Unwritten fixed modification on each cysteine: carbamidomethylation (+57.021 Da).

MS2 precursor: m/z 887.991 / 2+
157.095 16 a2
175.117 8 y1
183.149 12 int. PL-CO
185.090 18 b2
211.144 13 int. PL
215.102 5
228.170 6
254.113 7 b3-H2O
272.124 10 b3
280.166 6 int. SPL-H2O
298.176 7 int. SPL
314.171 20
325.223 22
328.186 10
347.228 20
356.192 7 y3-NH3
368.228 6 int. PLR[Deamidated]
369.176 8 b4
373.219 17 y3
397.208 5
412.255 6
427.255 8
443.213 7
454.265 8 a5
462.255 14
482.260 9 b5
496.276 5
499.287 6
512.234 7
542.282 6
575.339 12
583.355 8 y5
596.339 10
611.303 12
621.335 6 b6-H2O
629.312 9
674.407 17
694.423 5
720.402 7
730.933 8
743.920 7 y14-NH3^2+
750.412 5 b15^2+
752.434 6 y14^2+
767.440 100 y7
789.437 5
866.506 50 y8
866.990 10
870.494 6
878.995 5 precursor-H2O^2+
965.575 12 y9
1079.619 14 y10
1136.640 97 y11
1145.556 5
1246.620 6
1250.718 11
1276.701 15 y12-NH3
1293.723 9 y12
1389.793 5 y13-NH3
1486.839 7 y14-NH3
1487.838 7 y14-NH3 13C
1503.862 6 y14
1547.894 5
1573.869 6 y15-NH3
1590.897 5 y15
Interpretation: SPSPLR[Deamidated]GNVVPSPLPTR [99%]
Modified residues: citrullination on R6
Intensity explained: 65%
Bonds covered: 13 of 16
Protein's organism: Homo sapiens
Order not fixed by the main ion series: S1-P2, P11-S12, P13-L14

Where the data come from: In terms of species, the sample is from Homo sapiens. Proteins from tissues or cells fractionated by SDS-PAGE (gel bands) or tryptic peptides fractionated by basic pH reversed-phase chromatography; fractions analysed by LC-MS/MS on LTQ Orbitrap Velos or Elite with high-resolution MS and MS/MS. Experimental condition: clinical group: histologically normal; time: adult; material: spinal cord; extract: basic reversed-phase peptide fractionation; method: basic reversed-phase fractionation, LTQ Orbitrap Elite; fraction: 15. Proteolytic enzyme: trypsin. Fragmentation: HCD.